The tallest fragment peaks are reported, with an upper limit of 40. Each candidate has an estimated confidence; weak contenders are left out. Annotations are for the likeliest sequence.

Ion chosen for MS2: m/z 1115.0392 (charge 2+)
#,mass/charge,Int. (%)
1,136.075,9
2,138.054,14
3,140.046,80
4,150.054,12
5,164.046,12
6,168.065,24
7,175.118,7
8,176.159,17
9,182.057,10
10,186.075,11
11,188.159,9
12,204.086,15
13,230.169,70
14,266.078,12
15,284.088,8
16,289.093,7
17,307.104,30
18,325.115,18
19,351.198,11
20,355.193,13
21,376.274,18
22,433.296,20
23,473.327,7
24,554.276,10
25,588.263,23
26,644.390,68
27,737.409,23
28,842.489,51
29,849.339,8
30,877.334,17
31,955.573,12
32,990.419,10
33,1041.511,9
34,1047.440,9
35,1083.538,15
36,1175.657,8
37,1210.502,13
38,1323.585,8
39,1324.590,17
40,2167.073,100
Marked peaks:
376.274 → y1+
433.296 → y2+
644.390 → y4+
842.489 → y6+
955.573 → y7+
1175.657 → y9+
588.263 → b3-CH4SO+
877.334 → b5-CH4SO+
990.419 → b6-CH4SO+
1047.440 → b7-CH4SO+
1210.502 → b8-CH4SO+
1323.585 → b9-CH4SO+
136.075 → Imm-Y
230.169 → intact tag
Peptide call: [TMT6plex]-M[Oxidation]C[Carbamidomethyl]DC[Carbamidomethyl]EIGYLPTPNGK[TMT6plex]
Probability: 0.90
Modified residues: a TMT 6/10/11-plex tag on the N-terminus, oxidation on M1, carbamidomethylation on C2, carbamidomethylation on C4 and a TMT 6/10/11-plex tag on K15
Molecular formula: C89[13C]8H155N21[15N]2O30S3
Intensity explained: 40%
Bonds covered: 6 of 14
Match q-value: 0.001
Precursor neutral mass: 2228.064 Da
Peptide ends: one end was not made by the enzyme
Order not shown by the fragments: M1-I6, G7-Y8, P10-T11, P12-N13

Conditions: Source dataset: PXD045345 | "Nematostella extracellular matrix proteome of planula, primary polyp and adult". Species of origin: Nematostella vectensis. Sample details: material: decellularized mesoglea (extracellular matrix). The protease used was trypsin. The data come from Q Exactive.